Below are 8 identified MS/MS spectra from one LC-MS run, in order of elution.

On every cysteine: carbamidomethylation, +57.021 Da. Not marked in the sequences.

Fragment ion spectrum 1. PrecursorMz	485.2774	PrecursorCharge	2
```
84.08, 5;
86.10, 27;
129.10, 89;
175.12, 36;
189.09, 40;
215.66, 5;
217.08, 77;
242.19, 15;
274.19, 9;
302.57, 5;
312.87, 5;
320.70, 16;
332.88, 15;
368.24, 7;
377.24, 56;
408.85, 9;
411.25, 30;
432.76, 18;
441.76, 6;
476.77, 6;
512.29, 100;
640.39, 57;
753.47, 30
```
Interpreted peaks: {"175.12": "y1 +R", "274.19": "y2 +V", "411.25": "y3 +H", "512.29": "y4 +T", "640.39": "y5 +K", "320.70": "y5^2+", "753.47": "y6 +L", "377.24": "y6^2+", "441.76": "y7^2+ +E", "217.08": "b2 +SE", "368.24": "y6-H2O^2+", "432.76": "y7-H2O^2+", "189.09": "a2", "476.77": "precursor-NH3^2+", "242.19": "internal LK", "84.08": "imm. K-NH3", "86.10": "imm. L/I"}
Best candidate: SELKTHVR
Posterior probability: 99%
Mods: none | Precursor mass error: -0.1 ppm | Order not shown by the fragments: none

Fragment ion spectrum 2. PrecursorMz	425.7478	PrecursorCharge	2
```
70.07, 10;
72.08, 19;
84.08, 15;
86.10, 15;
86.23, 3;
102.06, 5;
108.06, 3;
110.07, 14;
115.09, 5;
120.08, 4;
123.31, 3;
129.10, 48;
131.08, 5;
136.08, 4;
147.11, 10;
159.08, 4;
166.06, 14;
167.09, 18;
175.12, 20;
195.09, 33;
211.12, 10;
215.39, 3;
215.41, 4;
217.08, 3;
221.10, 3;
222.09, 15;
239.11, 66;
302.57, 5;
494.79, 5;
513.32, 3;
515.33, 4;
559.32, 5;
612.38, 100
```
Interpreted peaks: {"175.12": "y1 +R", "515.33": "y5", "612.38": "y6 +P", "239.11": "b2 +TH", "221.10": "b2-H2O", "211.12": "a2", "70.07": "imm. P", "72.08": "imm. V", "86.10": "imm. L/I", "110.07": "imm. H"}
Best candidate: THPLAGVR
Posterior probability: 90%
Mods: none | Precursor mass error: -1.2 ppm | Order not shown by the fragments: T1-H2, L4-V7

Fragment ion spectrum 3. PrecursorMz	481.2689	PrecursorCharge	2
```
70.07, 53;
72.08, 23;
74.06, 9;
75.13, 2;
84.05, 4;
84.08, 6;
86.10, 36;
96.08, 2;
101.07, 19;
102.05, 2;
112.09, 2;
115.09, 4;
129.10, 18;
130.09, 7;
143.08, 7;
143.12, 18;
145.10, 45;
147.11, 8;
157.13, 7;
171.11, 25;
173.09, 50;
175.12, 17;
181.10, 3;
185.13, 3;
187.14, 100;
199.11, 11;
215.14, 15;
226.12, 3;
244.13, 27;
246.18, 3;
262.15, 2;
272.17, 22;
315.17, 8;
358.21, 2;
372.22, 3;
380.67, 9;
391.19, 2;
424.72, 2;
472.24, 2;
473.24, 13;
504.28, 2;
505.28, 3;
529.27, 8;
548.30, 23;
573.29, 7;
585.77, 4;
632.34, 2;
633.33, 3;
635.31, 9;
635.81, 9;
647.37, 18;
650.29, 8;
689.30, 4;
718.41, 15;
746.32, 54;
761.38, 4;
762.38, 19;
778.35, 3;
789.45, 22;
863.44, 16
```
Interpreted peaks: {"147.11": "y1 +K", "246.18": "y2 +V", "548.30": "y6", "647.37": "y7 +V", "718.41": "y8 +A", "789.45": "y9 +A", "173.09": "b2 +TA", "244.13": "b3 +A", "315.17": "b4 +A", "129.10": "y1-H2O", "130.09": "y1-NH3", "226.12": "b3-H2O", "74.06": "a1", "145.10": "a2", "72.08": "imm. V", "84.08": "imm. K-NH3"}
Best candidate: TAAAVGSSAVK
Posterior probability: 99%
Mods: none | Precursor mass error: -0.8 ppm | Order not shown by the fragments: T1-A2, G6-A9

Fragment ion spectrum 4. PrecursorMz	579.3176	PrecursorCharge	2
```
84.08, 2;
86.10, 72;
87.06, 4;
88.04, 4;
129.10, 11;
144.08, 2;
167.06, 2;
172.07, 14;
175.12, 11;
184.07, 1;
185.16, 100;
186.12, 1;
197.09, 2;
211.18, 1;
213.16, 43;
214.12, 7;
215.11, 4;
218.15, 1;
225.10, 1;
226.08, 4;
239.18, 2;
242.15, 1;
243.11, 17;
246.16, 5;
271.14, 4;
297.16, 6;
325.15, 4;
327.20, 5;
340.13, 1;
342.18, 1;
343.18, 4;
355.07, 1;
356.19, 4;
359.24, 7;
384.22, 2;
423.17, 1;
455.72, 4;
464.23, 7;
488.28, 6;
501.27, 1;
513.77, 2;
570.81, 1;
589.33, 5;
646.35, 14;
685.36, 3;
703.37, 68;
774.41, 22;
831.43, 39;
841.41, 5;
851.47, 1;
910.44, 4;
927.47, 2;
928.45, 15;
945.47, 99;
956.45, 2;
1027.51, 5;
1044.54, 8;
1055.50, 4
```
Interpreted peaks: {"175.12": "y1 +R", "246.16": "y2 +A", "359.24": "y3 +I", "488.28": "y4 +E", "589.33": "y5 +T", "646.35": "y6 +G", "703.37": "y7 +G", "774.41": "y8 +A", "831.43": "y9 +G", "945.47": "y10 +N", "1044.54": "y11 +V", "213.16": "b2 +IV", "327.20": "b3 +N", "384.22": "b4 +G", "685.36": "y7-H2O", "343.18": "y7-H2O^2+", "927.47": "y10-H2O", "928.45": "y10-NH3", "464.23": "y10-H2O^2+", "1027.51": "y11-NH3", "513.77": "y11-H2O^2+", "185.16": "a2", "570.81": "precursor-NH3^2+", "144.08": "internal NG-CO", "172.07": "internal NG", "186.12": "internal VN-CO", "214.12": "internal VN", "243.11": "internal NGA", "271.14": "internal VNG", "342.18": "internal VNGA", "86.10": "imm. L/I", "87.06": "imm. N"}
Best candidate: IVNGAGGTEIAR
Posterior probability: 99%
Mods: none | Precursor mass error: +0.5 ppm | Order not shown by the fragments: none

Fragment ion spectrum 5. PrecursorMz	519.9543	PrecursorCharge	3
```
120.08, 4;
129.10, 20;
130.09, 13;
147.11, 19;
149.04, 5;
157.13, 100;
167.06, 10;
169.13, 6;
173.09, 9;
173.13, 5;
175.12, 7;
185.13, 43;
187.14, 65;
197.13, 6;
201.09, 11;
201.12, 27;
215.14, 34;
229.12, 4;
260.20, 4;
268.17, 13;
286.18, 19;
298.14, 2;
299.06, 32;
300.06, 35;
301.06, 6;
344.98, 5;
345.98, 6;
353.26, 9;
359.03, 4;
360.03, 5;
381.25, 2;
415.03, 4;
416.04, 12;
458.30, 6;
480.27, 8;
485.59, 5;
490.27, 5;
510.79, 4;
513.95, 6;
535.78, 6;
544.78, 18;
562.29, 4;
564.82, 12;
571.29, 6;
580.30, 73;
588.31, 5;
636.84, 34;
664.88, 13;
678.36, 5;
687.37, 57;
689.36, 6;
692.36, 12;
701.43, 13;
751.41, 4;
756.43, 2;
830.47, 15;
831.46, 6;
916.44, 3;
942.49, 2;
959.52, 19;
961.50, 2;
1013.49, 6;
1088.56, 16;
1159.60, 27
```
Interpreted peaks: {"147.11": "y1 +K", "260.20": "y2 +L", "458.30": "y4 +PT", "701.43": "y6 +SR", "830.47": "y7 +E", "959.52": "y8 +E", "480.27": "y8^2+", "1088.56": "y9 +E", "544.78": "y9^2+", "1159.60": "y10 +A", "580.30": "y10^2+", "636.84": "y11^2+ +L", "687.37": "y12^2+ +T", "185.13": "b2 +AL", "286.18": "b3 +T", "129.10": "y1-H2O", "130.09": "y1-NH3", "942.49": "y8-NH3", "535.78": "y9-H2O^2+", "571.29": "y10-H2O^2+", "678.36": "y12-H2O^2+", "268.17": "b3-H2O", "381.25": "b4-H2O", "157.13": "a2", "513.95": "precursor-H2O^3+", "173.09": "internal AE-CO", "187.14": "internal LT-CO", "197.13": "internal LT-H2O", "201.09": "internal AE", "215.14": "internal LT"}
Best candidate: ALTLAEEESRPTLK
Posterior probability: 99%
Mods: none | Precursor mass error: +0.1 ppm | Order not shown by the fragments: A1-L2, S9-R10, P11-T12

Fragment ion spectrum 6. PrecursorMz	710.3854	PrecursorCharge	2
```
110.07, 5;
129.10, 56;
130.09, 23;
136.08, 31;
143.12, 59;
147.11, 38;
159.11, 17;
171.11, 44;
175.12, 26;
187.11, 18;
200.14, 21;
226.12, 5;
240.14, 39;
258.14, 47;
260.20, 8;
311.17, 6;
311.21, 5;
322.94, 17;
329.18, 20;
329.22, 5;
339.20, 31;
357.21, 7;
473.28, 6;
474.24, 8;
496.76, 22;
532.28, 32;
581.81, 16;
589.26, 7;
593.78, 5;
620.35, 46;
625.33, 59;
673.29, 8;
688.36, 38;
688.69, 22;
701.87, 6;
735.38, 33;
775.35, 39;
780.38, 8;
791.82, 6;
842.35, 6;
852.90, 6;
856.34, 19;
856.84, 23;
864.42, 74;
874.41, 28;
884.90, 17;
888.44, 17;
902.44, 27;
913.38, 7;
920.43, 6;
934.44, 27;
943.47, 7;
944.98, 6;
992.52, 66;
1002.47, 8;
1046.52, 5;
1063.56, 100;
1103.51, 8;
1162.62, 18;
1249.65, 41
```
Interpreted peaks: {"175.12": "y1 +R", "473.28": "y4 +ANI", "620.35": "y5 +F", "735.38": "y6 +D", "864.42": "y7 +E", "992.52": "y8 +K", "496.76": "y8^2+", "1063.56": "y9 +A", "532.28": "y9^2+", "1162.62": "y10 +V", "581.81": "y10^2+", "1249.65": "y11 +S", "625.33": "y11^2+", "171.11": "b2 +AV", "258.14": "b3 +S", "357.21": "b4 +V", "474.24": "b9^2+", "1046.52": "y9-NH3", "240.14": "b3-H2O", "339.20": "b4-H2O", "143.12": "a2", "329.22": "a4", "701.87": "precursor-NH3^2+", "159.11": "internal VS-CO", "187.11": "internal VS", "200.14": "internal AK", "311.17": "internal AKE-H2O", "329.18": "internal AKE"}
Best candidate: AVSVAKEDFANIR
Posterior probability: 99%
Mods: none | Precursor mass error: +3.1 ppm | Order not shown by the fragments: A1-V2, A10-I12

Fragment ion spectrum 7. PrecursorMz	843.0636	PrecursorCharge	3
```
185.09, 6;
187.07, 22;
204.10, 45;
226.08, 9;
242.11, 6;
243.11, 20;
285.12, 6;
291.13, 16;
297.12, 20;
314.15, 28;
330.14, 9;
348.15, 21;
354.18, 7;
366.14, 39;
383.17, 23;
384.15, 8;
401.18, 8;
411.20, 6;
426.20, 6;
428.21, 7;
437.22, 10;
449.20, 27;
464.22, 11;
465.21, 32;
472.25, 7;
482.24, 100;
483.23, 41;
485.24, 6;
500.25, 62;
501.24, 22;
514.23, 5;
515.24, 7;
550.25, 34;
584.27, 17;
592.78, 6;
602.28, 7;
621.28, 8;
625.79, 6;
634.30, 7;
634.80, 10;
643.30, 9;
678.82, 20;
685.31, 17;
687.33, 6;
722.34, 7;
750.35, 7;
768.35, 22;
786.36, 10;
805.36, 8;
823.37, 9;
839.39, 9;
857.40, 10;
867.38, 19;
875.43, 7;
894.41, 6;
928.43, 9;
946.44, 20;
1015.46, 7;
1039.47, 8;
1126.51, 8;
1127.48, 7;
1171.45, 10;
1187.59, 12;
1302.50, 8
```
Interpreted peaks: {"204.10": "y2 +GQ", "291.13": "y3 +S", "348.15": "y4 +G", "449.20": "y5 +T", "550.25": "y6 +T", "621.28": "y7 +A", "722.34": "y8 +T", "823.37": "y9 +T", "894.41": "y10 +A", "243.11": "b2 +QN", "314.15": "b3 +A", "401.18": "b4 +S", "500.25": "b5 +V", "187.07": "y2-NH3", "330.14": "y4-H2O", "805.36": "y9-H2O", "226.08": "b2-NH3", "297.12": "b3-NH3", "383.17": "b4-H2O", "384.15": "b4-NH3", "482.24": "b5-H2O", "768.35": "b8-NH3", "472.25": "a5", "185.09": "internal PS"}
Best candidate: QNASVPSTSAGTTTAASTATTATTGSGQ
Posterior probability: 90%
Mods: none | Precursor mass error: +0.3 ppm | Order not shown by the fragments: Q1-N2, P6-T18, G27-Q28

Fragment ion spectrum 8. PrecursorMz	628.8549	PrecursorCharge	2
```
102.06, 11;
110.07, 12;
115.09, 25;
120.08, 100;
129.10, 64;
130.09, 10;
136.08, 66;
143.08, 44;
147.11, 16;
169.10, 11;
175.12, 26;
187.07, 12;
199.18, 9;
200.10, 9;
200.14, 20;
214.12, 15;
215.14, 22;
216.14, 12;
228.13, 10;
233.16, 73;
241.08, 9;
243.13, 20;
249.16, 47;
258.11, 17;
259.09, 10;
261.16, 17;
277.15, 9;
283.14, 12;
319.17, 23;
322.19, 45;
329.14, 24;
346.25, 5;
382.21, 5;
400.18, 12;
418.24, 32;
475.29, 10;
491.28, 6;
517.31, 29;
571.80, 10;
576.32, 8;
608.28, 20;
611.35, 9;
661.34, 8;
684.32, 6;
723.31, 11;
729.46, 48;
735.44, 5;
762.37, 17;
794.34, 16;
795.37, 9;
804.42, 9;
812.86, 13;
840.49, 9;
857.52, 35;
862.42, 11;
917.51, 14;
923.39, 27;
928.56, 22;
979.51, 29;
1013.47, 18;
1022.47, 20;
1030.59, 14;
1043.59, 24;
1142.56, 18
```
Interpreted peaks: {"175.12": "y1 +R", "319.17": "y3 +GS", "418.24": "y4 +V", "517.31": "y5 +V", "729.46": "y7 +VL", "857.52": "y8 +Q", "928.56": "y9 +A", "1043.59": "y10 +D", "143.08": "b2 +AA", "214.12": "b3 +A", "329.14": "b4 +D", "400.18": "b5 +A", "840.49": "y8-NH3", "115.09": "a2", "258.11": "internal AAD"}
Best candidate: AAADAQVLVVGSR
Posterior probability: 90%
Mods: none | Precursor mass error: +5.4 ppm | Order not shown by the fragments: V7-L8, G11-S12

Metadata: The biological material was derived from Frankia alni. Proteogenomic comparison of the nitrogen-fixing actinobacterium Frankia alni in symbiosis (Alnus glutinosa root nodules, 21 days after inoculation) with nitrogen-replete pure cultures grown on propionate and ammonium. Proteins were quantified by spectral counting to find those more or less abundant in nodules. Experimental condition: strain: ACN14a. Proteins were cut into peptides with trypsin. Data acquired on Q Exactive HF.